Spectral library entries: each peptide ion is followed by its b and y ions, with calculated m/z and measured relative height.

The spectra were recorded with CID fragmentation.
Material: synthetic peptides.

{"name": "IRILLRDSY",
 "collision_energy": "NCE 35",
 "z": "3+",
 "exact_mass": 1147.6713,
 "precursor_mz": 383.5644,
 "peak_list": [[182.081,170,"y1"],[192.142,6,"b3(2+)"],[248.684,71,"b4(2+)"],[269.113,37,"y2"],[270.192,194,"b2"],[305.226,70,"b5(2+)"],[327.166,82,"y5(2+)"],[383.277,7,"b3"],[383.708,7,"y6(2+)"],[384.140,2,"y3"],[440.790,76,"b7(2+)"],[484.306,1000,"b8(2+)"],[496.361,114,"b4"],[518.301,92,"y8(2+)"],[540.241,139,"y4"],[609.445,26,"b5"],[653.325,135,"y5"],[766.409,3,"y6"],[879.493,1,"y7"],[880.573,1,"b7"]]}

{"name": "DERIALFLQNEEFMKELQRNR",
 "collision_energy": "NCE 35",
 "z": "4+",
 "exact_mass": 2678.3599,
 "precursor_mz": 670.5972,
 "peak_list": [[191.779,1,"y4(3+)"],[201.093,1,"b3(2+)"],[223.135,1,"y3(2+)"],[229.473,2,"y5(3+)"],[245.077,4,"b2"],[272.488,2,"y6(3+)"],[287.164,8,"y4(2+)"],[289.162,5,"y2"],[293.153,4,"b5(2+)"],[343.706,27,"y5(2+)"],[401.178,52,"b3"],[408.228,44,"y6(2+)"],[445.263,48,"y3"],[450.903,17,"y10(3+)"],[472.275,19,"y7(2+)"],[479.771,53,"b8(2+)"],[514.262,33,"b4"],[537.795,35,"y8(2+)"],[543.801,16,"b9(2+)"],[573.322,5,"y4"],[585.299,132,"b5"],[611.330,157,"y9(2+)"],[612.312,167,"y14(3+)"],[622.314,1,"b15(3+)"],[661.335,5,"y15(3+)"],[665.328,1,"b16(3+)"],[675.851,158,"y10(2+)"],[686.406,9,"y5"],[698.383,402,"b6"],[729.865,5,"b12(2+)"],[740.372,222,"y11(2+)"],[745.709,12,"b18(3+)"],[797.394,834,"y12(2+)"],[797.742,834,"b19(3+)"],[803.399,7,"b13(2+)"],[815.448,6,"y6"],[845.452,907,"b7"],[861.423,1000,"y13(2+)"],[917.965,454,"y14(2+)"],[943.543,2,"y7"],[958.536,244,"b8"],[991.499,126,"y15(2+)"],[997.488,36,"b16(2+)"],[1048.041,14,"y16(2+)"],[1074.584,1,"y8"],[1083.560,1,"y17(2+)"],[1086.594,69,"b9"],[1118.059,1,"b18(2+)"],[1140.102,1,"y18(2+)"],[1200.637,10,"b10"],[1221.652,1,"y9"],[1282.674,1,"y20(2+)"],[1329.680,7,"b11"],[1350.695,1,"y10"],[1458.722,3,"b12"],[1479.737,1,"y11"],[1605.791,1,"b13"],[1721.839,1,"y13"],[1736.831,1,"b14"]]}

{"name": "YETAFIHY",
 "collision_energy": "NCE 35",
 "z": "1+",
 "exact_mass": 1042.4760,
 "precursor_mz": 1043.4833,
 "peak_list": [[293.113,6,"b2"],[319.140,214,"y2"],[394.161,28,"b3"],[432.224,120,"y3"],[465.198,22,"b4"],[579.293,89,"y4"],[612.266,85,"b5"],[650.330,57,"y5"],[725.350,138,"b6"],[751.377,240,"y6"],[862.409,1000,"b7"],[880.420,108,"y7"]]}

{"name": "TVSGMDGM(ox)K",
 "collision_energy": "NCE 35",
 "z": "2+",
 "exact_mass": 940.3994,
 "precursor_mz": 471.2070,
 "peak_list": [[147.113,3,"y1"],[201.123,236,"b2"],[288.155,23,"b3"],[294.148,2,"y2"],[299.122,2,"y5(2+)"],[345.177,15,"b4"],[351.170,23,"y3"],[371.149,60,"y7(2+)"],[420.683,6,"y8(2+)"],[466.197,9,"y4"],[476.217,1,"b5"],[591.244,11,"b6"],[597.237,13,"y5"],[648.266,9,"b7"],[654.259,57,"y6"],[741.291,1000,"y7"],[795.301,10,"b8"],[840.359,3,"y8"]]}

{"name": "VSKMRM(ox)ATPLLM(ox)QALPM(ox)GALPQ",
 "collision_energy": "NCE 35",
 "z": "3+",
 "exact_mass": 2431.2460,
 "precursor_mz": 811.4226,
 "peak_list": [[244.129,40,"y2"],[301.676,1,"b5(2+)"],[315.203,1,"b3"],[357.213,11,"y3"],[375.193,4,"b6(2+)"],[410.712,2,"b7(2+)"],[428.250,2,"y4"],[446.243,3,"b4"],[461.236,6,"b8(2+)"],[485.272,1,"y5"],[509.762,2,"b9(2+)"],[566.304,5,"b10(2+)"],[602.344,2,"b5"],[622.846,10,"b11(2+)"],[632.307,3,"y6"],[696.364,12,"b12(2+)"],[729.360,53,"y7"],[760.393,9,"b13(2+)"],[795.912,55,"b14(2+)"],[820.417,9,"b7"],[842.444,11,"y8"],[852.454,63,"b15(2+)"],[913.481,11,"y9"],[974.498,29,"b17(2+)"],[994.012,23,"y18(2+)"],[1003.009,11,"b18(2+)"],[1018.517,18,"b9"],[1038.527,71,"b19(2+)"],[1041.540,6,"y10"],[1059.533,4,"y19(2+)"],[1095.069,1000,"b20(2+)"],[1131.601,2,"b10"],[1143.596,61,"b21(2+)"],[1188.575,4,"y11"],[1244.685,1,"b11"],[1301.659,1,"y12"],[1391.721,1,"b12"],[1414.743,1,"y13"],[1511.796,3,"y14"],[1590.816,1,"b14"],[1612.844,1,"y15"],[1683.881,1,"y16"]]}

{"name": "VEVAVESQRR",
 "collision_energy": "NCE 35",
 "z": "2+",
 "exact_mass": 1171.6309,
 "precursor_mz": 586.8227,
 "peak_list": [[175.119,62,"y1"],[229.118,208,"b2"],[328.187,109,"b3"],[331.220,13,"y2"],[338.180,17,"y5(2+)"],[387.714,23,"y6(2+)"],[399.224,151,"b4"],[423.233,43,"y7(2+)"],[459.279,16,"y3"],[472.767,1000,"y8(2+)"],[498.292,34,"b5"],[537.289,66,"y9(2+)"],[546.311,195,"y4"],[627.335,34,"b6"],[675.353,50,"y5"],[714.367,34,"b7"],[774.422,84,"y6"],[842.425,6,"b8"],[845.459,29,"y7"],[944.527,12,"y8"],[998.527,204,"b9"]]}

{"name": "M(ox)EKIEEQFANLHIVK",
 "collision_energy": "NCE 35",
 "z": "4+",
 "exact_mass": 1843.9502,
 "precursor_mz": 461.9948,
 "peak_list": [[147.113,53,"y1"],[166.113,5,"y4(3+)"],[180.136,1,"y3(2+)"],[203.094,29,"b3(2+)"],[246.181,75,"y2"],[248.666,50,"y4(2+)"],[265.501,3,"y7(3+)"],[277.085,62,"b2"],[305.208,64,"y5(2+)"],[314.524,156,"y8(3+)"],[324.157,90,"b5(2+)"],[357.210,196,"y9(3+)"],[359.265,138,"y3"],[362.229,204,"y6(2+)"],[388.678,345,"b6(2+)"],[397.748,720,"y7(2+)"],[400.224,87,"y10(3+)"],[405.180,43,"b3"],[443.238,49,"y11(3+)"],[452.708,917,"b7(2+)"],[471.282,1000,"y8(2+)"],[480.933,247,"y12(3+)"],[496.238,238,"b12(3+)"],[496.324,238,"y4"],[518.264,341,"b4"],[535.311,455,"y9(2+)"],[561.760,111,"b9(2+)"],[566.646,162,"y14(3+)"],[566.956,162,"b14(3+)"],[599.833,283,"y10(2+)"],[609.408,97,"y5"],[618.782,72,"b10(2+)"],[647.307,197,"b5"],[664.354,79,"y11(2+)"],[675.324,32,"b11(2+)"],[720.896,40,"y12(2+)"],[723.451,182,"y6"],[743.853,31,"b12(2+)"],[776.349,115,"b6"],[794.488,66,"y7"],[800.395,54,"b13(2+)"],[849.465,1,"y14(2+)"],[904.408,61,"b7"],[941.557,17,"y8"],[1051.476,1,"b8"],[1122.514,1,"b9"]]}

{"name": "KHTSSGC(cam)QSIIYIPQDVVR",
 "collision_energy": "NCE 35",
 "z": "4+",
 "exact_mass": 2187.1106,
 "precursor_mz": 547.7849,
 "peak_list": [[175.119,9,"y1"],[181.096,1,"b5(3+)"],[184.108,2,"b3(2+)"],[187.132,4,"y3(2+)"],[200.103,6,"b6(3+)"],[244.645,6,"y4(2+)"],[253.447,1,"b7(3+)"],[266.161,1,"b2"],[271.140,1,"b5(2+)"],[274.187,9,"y2"],[296.133,2,"b8(3+)"],[299.651,5,"b6(2+)"],[308.674,3,"y5(2+)"],[325.143,4,"b9(3+)"],[357.201,1000,"y6(2+)"],[362.838,2,"b10(3+)"],[367.209,1,"b3"],[373.256,22,"y3"],[379.666,3,"b7(2+)"],[400.533,18,"b11(3+)"],[413.743,58,"y7(2+)"],[443.695,18,"b8(2+)"],[454.241,9,"b4"],[454.887,207,"b12(3+)"],[487.211,19,"b9(2+)"],[488.283,74,"y4"],[492.582,422,"b13(3+)"],[495.274,29,"y8(2+)"],[524.933,27,"b14(3+)"],[598.294,3,"b6"],[600.296,100,"b11(2+)"],[605.961,23,"b16(3+)"],[608.358,8,"y10(2+)"],[616.341,40,"y5"],[681.827,911,"b12(2+)"],[687.346,9,"y18(3+)"],[713.394,638,"y6"],[738.369,953,"b13(2+)"],[786.896,2,"b14(2+)"],[795.919,4,"y13(2+)"],[824.430,7,"y14(2+)"],[826.478,9,"y7"],[867.946,3,"y15(2+)"],[886.384,3,"b8"],[908.438,7,"b16(2+)"],[957.973,4,"b17(2+)"],[989.541,11,"y8"],[1030.515,1,"y18(2+)"],[1086.500,1,"b10"],[1102.625,1,"y9"],[1475.731,2,"b13"]]}

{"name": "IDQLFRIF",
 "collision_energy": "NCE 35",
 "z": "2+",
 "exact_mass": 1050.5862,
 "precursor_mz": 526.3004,
 "peak_list": [[166.086,167,"y1"],[229.118,172,"b2"],[279.170,292,"y2"],[357.177,469,"b3"],[387.219,184,"b6(2+)"],[412.245,398,"y6(2+)"],[435.271,569,"y3"],[443.761,315,"b7(2+)"],[470.261,416,"b4"],[582.340,1000,"y4"],[617.329,188,"b5"],[695.424,494,"y5"],[773.430,566,"b6"],[823.482,291,"y6"],[886.515,528,"b7"],[938.509,106,"y7"]]}

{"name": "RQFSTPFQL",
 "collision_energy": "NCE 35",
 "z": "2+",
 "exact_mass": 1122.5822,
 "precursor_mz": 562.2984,
 "peak_list": [[260.137,60,"b4(2+)"],[260.160,60,"y2"],[285.167,17,"b2"],[310.661,1,"b5(2+)"],[359.188,17,"b6(2+)"],[407.229,9,"y3"],[432.235,133,"b3"],[432.722,133,"b7(2+)"],[496.751,1000,"b8(2+)"],[504.282,434,"y4"],[519.267,59,"b4"],[605.329,44,"y5"],[620.315,670,"b5"],[692.361,27,"y6"],[717.368,5,"b6"],[839.430,10,"y7"],[864.436,173,"b7"],[992.495,44,"b8"]]}

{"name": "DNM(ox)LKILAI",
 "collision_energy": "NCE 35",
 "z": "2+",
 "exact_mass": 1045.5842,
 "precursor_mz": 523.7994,
 "peak_list": [[203.139,302,"y2"],[230.077,31,"b2"],[279.205,11,"y5(2+)"],[316.223,56,"y3"],[366.191,7,"b6(2+)"],[377.113,104,"b3"],[409.264,88,"y7(2+)"],[422.733,76,"b7(2+)"],[429.307,92,"y4"],[458.252,1000,"b8(2+)"],[466.286,23,"y8(2+)"],[490.197,171,"b4"],[557.402,126,"y5"],[618.292,77,"b5"],[670.486,114,"y6"],[731.376,159,"b6"],[817.522,70,"y7"],[844.460,626,"b7"],[915.497,732,"b8"]]}

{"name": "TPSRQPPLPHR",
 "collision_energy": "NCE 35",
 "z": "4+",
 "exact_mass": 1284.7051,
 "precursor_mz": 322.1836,
 "peak_list": [[137.082,2,"y3(3+)"],[175.119,41,"y1"],[199.108,26,"b2"],[205.119,97,"y3(2+)"],[207.127,22,"y5(3+)"],[221.624,16,"b4(2+)"],[239.478,21,"y6(3+)"],[282.164,7,"y7(3+)"],[285.653,78,"b5(2+)"],[310.187,37,"y5(2+)"],[312.178,45,"y2"],[334.180,67,"b6(2+)"],[334.198,67,"y8(3+)"],[358.714,112,"y6(2+)"],[363.209,296,"y9(3+)"],[371.205,19,"b10(3+)"],[382.706,132,"b7(2+)"],[395.560,1000,"y10(3+)"],[409.231,367,"y3"],[422.743,4,"y7(2+)"],[439.248,31,"b8(2+)"],[442.241,3,"b4"],[500.794,2,"y8(2+)"],[522.315,12,"y4"],[544.310,6,"y9(2+)"],[556.304,1,"b10(2+)"],[570.299,8,"b5"],[619.367,9,"y5"],[716.420,1,"y6"]]}

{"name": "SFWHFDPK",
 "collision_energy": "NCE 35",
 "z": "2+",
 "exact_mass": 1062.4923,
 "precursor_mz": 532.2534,
 "peak_list": [[235.108,3,"b2"],[244.166,441,"y2"],[359.193,4,"y3"],[415.203,16,"y6(2+)"],[421.187,4,"b3"],[459.201,1,"b7(2+)"],[506.261,9,"y4"],[558.246,12,"b4"],[643.320,15,"y5"],[705.314,8,"b5"],[820.341,1000,"b6"],[829.399,20,"y6"],[917.394,1,"b7"]]}

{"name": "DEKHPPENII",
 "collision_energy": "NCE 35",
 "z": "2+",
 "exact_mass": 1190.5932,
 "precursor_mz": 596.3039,
 "peak_list": [[245.077,90,"b2"],[245.186,90,"y2"],[304.145,3,"b5(2+)"],[359.229,29,"y3"],[373.172,23,"b3"],[410.222,12,"y7(2+)"],[417.193,35,"b7(2+)"],[474.215,326,"b8(2+)"],[474.269,326,"y8(2+)"],[488.271,24,"y4"],[510.231,129,"b4"],[530.757,645,"b9(2+)"],[538.790,391,"y9(2+)"],[585.324,129,"y5"],[607.283,47,"b5"],[682.377,1000,"y6"],[704.336,32,"b6"],[819.436,132,"y7"],[833.379,158,"b7"],[947.422,154,"b8"],[947.531,154,"y8"],[1060.506,55,"b9"],[1076.573,1,"y9"]]}